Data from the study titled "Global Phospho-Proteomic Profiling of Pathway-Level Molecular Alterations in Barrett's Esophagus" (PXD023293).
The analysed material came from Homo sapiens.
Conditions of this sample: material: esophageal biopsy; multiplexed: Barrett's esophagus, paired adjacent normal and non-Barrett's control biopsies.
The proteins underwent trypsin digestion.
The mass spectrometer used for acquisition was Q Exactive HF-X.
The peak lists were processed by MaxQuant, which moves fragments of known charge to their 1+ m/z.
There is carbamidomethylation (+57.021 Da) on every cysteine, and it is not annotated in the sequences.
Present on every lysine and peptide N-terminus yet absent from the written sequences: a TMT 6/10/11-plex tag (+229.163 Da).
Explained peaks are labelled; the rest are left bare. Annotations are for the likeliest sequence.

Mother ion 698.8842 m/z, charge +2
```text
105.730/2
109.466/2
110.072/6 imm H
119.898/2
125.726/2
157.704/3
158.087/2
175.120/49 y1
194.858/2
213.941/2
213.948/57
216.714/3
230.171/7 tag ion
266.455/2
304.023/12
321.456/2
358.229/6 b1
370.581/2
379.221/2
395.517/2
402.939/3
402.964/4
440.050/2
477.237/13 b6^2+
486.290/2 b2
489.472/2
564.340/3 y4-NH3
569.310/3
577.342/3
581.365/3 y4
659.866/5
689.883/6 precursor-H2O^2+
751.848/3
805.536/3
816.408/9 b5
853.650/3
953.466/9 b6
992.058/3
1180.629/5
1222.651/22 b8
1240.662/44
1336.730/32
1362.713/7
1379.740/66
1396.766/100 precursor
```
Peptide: QQSNEHLRR
Conf.: 95%
Formula: C54[13C]4H98N21[15N]O18
Monoisotopic mass: 1395.7534 Da
Error: +0.3 ppm
Matched intensity: 45%
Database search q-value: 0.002
Protein match: Alpha-actinin-4 (ACTN4, O43707)
Location: 644-652
Taxon: Homo sapiens